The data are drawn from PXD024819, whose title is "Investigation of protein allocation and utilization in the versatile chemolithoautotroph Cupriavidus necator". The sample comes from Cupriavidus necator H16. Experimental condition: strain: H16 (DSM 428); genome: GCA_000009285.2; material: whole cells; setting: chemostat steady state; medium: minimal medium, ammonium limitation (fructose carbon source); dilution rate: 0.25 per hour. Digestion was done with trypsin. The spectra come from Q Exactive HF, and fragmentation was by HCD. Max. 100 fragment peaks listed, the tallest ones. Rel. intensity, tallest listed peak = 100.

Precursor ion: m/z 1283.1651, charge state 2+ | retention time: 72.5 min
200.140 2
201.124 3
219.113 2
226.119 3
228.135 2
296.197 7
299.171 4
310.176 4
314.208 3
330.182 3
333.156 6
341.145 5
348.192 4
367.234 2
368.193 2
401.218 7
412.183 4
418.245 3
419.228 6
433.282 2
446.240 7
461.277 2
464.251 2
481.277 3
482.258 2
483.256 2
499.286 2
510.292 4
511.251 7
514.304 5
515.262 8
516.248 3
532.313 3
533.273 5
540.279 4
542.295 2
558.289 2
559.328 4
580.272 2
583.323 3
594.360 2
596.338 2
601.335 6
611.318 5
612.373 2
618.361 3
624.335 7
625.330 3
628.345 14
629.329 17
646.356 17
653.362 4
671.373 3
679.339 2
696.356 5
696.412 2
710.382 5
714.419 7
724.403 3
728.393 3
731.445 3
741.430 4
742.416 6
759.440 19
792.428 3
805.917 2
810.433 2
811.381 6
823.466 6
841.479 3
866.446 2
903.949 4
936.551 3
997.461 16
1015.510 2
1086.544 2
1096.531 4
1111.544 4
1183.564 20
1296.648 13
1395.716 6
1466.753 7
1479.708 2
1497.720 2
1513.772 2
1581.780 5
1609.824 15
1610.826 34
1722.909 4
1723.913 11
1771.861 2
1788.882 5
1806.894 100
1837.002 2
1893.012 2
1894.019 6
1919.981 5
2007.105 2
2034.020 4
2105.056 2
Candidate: ISLFANIPQDAVISVWDADSIYK 0.99
Molecular formula: C119H181N27O36 | Error: -0.2 ppm | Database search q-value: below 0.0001
Peaks accounted for:
310.18  y2
510.29  y4
696.36  y6
811.38  y7
997.46  y8
1096.53  y9
1183.56  y10
1296.65  y11
1395.72  y12
1466.75  y13
1581.78  y14
1806.89  y16
903.95  y16^2+
1919.98  y17
2034.02  y18
2105.06  y19
201.12  b2
314.21  b3
461.28  b4
532.31  b5
646.36  b6
759.44  b7
1788.88  y16-H2O
296.20  b3-H2O
514.30  b5-H2O
628.35  b6-H2O
629.33  b6-NH3
741.43  b7-H2O
742.42  b7-NH3
433.28  a4
618.36  a6
731.45  a7
200.14  int. NI-CO
219.11  int. FA
226.12  int. PQ
228.14  int. NI
299.17  int. ANI
330.18  int. SLF-H2O
333.16  int. FAN
341.15  int. PQD
348.19  int. SLF
412.18  int. PQDA
419.23  int. SLFA
446.24  int. LFAN
511.25  int. PQDAV
624.34  int. PQDAVI
Apparently also in the isolation window: GTALGSALGILPGGGAALASFAAYSLEK, charge 2, m/z 1282.19; its peaks: b7 558.29, b8 671.37, b9 728.39, b10 841.48, y9 1015.51, y10 1086.54, y17 1609.82, y18 1722.91, y20 1893.01